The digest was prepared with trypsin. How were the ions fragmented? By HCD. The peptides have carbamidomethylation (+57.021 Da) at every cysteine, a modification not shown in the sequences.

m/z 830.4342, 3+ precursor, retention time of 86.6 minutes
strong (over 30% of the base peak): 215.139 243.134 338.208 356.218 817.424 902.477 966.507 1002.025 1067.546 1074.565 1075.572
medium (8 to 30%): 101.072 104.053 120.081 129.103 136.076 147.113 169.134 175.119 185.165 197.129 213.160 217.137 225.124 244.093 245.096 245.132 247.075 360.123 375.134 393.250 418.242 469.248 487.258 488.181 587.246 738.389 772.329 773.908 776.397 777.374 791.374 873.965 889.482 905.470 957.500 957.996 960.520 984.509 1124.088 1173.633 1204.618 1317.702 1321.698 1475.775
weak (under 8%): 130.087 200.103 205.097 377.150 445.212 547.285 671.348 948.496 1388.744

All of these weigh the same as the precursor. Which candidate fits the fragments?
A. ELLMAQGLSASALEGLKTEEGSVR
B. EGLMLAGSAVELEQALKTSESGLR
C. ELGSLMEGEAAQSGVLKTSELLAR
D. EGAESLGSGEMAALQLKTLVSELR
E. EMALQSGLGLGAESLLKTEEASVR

Choice A, ELLMAQGLSASALEGLKTEEGSVR. Count of matched b and y ions: 22 for A, 1 for B, 3 for C, 1 for D and 3 for E.

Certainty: 0.99
Ions assigned:
imm(Q) 101.072
imm(M) 104.053
y1 175.119
internal AQ 200.103
a2 215.139
internal LM-28 217.137
b2-18 225.124
b2 243.134
internal LM 245.132
b3-18 338.208
b3 356.218
y4 418.242
b4-18 469.248
b4 487.258
y5 547.285
y14^2 738.389
y15^2 773.908
y7 777.374
y16^2 817.424
y17^2 873.965
y18^2 902.477
y8 905.470
y19-18^2 957.500
y19-17^2 957.996
y19^2 966.507
y20^2 1002.025
y21^2 1067.546
y10 1075.572
y22^2 1124.088
y11 1204.618
y12 1317.702
y13 1388.744
y14 1475.775